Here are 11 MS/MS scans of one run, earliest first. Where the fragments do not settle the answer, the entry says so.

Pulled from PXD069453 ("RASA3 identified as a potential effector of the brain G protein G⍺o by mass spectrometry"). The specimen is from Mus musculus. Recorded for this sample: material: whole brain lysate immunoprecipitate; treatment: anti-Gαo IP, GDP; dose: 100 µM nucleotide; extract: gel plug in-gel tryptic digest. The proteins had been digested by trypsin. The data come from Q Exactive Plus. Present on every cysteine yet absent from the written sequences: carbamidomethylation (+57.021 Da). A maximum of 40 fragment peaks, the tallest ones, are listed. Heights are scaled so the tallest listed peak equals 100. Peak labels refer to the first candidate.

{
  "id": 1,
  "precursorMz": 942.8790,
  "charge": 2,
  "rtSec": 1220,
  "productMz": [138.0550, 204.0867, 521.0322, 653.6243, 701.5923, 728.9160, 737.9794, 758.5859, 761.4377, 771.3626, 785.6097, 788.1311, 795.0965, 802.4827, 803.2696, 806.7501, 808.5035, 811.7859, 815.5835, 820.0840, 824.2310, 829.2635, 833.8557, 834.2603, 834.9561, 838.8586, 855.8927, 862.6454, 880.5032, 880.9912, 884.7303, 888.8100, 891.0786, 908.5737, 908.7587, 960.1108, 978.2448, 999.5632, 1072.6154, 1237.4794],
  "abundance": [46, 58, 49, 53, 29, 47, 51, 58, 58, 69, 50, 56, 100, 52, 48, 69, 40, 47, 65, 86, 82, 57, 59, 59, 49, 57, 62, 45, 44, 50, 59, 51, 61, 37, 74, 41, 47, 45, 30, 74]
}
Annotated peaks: nothing assigned
Shortlist: none found

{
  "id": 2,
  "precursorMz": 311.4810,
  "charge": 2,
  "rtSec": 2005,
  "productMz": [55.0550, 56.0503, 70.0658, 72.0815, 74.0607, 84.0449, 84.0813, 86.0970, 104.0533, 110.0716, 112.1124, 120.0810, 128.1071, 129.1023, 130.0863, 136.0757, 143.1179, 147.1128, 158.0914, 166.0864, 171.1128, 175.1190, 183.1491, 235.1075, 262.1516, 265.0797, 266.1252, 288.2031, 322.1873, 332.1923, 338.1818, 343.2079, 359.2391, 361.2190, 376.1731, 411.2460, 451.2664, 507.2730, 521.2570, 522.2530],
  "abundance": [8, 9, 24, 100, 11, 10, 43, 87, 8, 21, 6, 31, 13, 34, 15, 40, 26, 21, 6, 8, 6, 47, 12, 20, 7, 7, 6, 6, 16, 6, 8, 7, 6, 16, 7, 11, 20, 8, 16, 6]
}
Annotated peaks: nothing assigned
Shortlist: no peptide assigned

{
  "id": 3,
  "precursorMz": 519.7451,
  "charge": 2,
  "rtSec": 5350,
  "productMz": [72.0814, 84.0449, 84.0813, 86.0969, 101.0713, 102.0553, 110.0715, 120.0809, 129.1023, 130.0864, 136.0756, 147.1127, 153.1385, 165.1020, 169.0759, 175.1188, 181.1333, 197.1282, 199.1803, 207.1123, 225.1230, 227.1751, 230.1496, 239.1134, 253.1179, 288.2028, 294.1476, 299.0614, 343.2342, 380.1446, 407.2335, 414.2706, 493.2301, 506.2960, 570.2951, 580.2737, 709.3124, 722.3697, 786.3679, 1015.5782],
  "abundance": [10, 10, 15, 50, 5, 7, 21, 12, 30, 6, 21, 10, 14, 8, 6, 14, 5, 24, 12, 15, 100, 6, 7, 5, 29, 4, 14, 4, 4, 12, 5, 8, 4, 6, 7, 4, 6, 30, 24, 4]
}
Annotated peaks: nothing assigned
Shortlist: none found

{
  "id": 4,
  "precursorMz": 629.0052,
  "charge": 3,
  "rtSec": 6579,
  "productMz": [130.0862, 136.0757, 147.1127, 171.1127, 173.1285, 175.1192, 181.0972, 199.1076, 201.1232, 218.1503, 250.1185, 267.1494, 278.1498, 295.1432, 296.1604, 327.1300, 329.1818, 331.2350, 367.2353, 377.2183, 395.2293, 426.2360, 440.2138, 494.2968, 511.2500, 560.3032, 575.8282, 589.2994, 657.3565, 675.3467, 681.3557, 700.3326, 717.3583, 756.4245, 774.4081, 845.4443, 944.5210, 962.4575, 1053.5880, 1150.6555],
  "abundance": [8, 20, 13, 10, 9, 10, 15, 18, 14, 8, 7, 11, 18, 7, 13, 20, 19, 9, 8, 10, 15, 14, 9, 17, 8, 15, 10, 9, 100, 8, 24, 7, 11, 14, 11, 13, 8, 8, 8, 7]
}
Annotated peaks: nothing assigned
Shortlist: unknown

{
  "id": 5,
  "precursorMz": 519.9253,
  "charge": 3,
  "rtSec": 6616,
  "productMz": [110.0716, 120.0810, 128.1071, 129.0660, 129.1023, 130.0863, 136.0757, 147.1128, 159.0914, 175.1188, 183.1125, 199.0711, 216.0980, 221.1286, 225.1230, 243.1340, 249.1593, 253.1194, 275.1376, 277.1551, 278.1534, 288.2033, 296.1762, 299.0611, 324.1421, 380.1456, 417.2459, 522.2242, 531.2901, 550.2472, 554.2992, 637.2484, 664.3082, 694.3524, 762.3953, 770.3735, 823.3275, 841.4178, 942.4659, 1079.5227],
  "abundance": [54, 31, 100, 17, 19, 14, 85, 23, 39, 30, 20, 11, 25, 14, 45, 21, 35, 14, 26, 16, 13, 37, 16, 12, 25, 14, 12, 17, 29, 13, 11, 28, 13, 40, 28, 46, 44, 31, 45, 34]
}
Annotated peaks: nothing assigned
Shortlist: unassigned

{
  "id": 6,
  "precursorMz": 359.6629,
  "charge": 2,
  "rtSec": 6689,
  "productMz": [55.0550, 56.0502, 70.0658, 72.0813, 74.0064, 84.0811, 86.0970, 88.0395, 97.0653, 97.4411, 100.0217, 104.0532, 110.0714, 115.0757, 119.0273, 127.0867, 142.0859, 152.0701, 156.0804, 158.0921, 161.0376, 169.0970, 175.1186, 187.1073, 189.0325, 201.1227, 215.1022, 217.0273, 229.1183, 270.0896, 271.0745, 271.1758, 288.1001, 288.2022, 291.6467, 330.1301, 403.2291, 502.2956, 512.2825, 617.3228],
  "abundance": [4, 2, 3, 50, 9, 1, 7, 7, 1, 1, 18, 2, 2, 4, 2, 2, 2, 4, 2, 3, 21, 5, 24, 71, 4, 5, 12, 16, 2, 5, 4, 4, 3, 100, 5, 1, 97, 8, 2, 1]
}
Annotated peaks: nothing assigned
Shortlist: none found

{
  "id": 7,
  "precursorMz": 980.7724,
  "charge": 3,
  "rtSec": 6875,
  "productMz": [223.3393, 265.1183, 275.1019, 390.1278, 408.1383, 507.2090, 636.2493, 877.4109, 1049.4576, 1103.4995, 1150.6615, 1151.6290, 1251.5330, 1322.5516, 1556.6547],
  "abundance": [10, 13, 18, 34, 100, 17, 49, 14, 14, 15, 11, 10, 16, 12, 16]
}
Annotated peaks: nothing assigned
Shortlist: unknown

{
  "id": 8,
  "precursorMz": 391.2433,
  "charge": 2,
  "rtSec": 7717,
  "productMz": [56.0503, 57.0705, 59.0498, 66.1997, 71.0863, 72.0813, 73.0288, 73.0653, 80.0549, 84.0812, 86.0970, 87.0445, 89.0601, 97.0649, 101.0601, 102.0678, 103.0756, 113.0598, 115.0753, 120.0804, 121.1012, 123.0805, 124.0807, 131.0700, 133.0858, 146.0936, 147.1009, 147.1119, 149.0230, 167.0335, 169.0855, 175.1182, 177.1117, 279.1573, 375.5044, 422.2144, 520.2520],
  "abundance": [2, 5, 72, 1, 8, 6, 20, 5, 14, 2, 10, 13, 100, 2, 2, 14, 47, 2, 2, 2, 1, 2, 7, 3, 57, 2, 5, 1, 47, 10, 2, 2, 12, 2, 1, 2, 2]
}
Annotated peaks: nothing assigned
Shortlist: unidentified

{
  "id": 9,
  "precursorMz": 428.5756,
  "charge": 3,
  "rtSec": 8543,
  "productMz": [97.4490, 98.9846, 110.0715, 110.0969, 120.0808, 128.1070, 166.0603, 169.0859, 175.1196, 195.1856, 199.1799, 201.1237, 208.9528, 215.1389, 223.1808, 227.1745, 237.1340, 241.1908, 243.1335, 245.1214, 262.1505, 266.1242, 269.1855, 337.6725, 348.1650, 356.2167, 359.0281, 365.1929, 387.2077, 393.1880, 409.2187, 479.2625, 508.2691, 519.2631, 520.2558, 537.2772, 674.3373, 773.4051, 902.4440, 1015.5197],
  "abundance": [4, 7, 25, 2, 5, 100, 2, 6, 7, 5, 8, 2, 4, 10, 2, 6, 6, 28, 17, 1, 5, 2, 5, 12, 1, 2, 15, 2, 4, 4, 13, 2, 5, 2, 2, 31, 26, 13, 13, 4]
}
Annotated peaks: y7++ = 337.6725; y8++ = 387.2077; y5 = 520.2558; y7 = 674.3373; y8 = 773.4051
Shortlist:
- GALVAVVGPVGCGK (prob. 0.25)

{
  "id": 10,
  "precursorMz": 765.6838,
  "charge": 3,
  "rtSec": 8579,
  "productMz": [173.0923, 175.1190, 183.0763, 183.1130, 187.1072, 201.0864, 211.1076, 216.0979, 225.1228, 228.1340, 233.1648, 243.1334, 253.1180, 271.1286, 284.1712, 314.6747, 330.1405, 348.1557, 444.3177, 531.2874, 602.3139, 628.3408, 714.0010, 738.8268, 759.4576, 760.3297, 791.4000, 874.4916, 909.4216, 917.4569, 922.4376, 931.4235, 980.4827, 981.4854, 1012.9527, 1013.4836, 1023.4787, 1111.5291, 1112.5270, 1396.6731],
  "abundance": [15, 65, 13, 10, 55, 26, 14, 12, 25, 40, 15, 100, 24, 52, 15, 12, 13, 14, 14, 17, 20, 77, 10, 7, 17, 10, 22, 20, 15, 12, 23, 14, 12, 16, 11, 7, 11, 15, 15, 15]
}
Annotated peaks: nothing assigned
Shortlist: no peptide assigned

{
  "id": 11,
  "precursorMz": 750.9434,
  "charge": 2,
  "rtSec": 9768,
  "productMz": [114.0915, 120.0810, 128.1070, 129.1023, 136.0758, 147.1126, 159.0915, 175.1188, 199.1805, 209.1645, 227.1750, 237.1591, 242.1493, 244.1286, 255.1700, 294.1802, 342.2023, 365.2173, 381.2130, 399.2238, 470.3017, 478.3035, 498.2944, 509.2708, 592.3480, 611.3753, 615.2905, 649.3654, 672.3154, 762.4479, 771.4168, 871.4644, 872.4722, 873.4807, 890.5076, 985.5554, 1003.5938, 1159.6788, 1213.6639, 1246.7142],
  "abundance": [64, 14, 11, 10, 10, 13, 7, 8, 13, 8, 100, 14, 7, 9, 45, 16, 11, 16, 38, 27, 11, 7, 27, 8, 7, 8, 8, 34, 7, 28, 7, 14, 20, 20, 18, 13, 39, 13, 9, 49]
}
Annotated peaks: nothing assigned
Shortlist: no confident match